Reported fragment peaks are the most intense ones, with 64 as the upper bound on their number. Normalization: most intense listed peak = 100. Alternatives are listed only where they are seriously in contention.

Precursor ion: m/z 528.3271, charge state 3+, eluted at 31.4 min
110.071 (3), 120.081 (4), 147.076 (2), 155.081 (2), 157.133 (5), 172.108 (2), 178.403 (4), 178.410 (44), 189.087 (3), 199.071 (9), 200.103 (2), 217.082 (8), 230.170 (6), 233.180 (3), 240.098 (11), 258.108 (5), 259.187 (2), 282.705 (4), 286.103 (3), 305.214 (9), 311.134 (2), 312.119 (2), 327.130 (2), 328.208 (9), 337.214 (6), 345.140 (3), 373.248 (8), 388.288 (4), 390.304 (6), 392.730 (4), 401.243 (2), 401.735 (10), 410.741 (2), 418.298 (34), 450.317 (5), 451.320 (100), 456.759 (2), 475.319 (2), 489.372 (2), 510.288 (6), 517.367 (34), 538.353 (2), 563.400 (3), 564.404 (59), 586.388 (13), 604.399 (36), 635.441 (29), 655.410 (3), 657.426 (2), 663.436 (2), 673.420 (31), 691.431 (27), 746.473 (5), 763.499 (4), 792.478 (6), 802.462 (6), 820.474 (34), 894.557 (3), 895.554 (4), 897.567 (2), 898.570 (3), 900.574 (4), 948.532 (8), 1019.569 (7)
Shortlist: {"(+304.21)-LVSSEQALK(+304.21)": 0.99}
PTMs: a TMTpro tag on the N-terminus and a TMTpro tag on K9; Molecular formula: C58[13C]14H125N13[15N]4O21; Calculated mass: 1581.9587 Da; Error: +0.5 ppm; Explained intensity: 75%; Cleavages seen: 8 of 8; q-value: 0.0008; From protein: Integrator complex subunit 11 (INTS11, Q5TA45); Order not fixed by the main ion series: none
Ion assignments:
  451.320 y(1)
  564.404 y(2)
  604.399 b(3)
  820.474 b(5)
  418.298 b(1)
  517.367 b(2)
  673.420 b(4)-H2O
  635.441 y(3)
  691.431 b(4)
  586.388 b(3)-H2O
  240.098 int EQ-H2O
  199.071 int SE-H2O
  305.214 tag ion
  948.532 b(6)
  217.082 int SE
  1019.569 b(7)
  390.304 a(1)
  802.462 b(5)-H2O
  792.478 a(5)
  746.473 y(4)-NH3
  258.108 int EQ
  763.499 y(4)
  282.705 y(2)++
  189.087 int SE-CO
  345.140 int SEQ
  663.436 a(4)
  200.103 int QA
  327.130 int SEQ-H2O
  172.108 int QA-CO
  489.372 a(2)

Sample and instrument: The origin of the sample is Homo sapiens. Conditions of this sample: strain: HCT116; material: cell lysate; extract: soluble fraction after 48-58 °C heat gradient; multiplexed treatments: water control, O-acetyl-ADP-ribose, ADP-ribose, nicotinamide, NAD, AMP (1 mM each). Digestion enzyme: trypsin. Acquired on Orbitrap Fusion Lumos with HCD.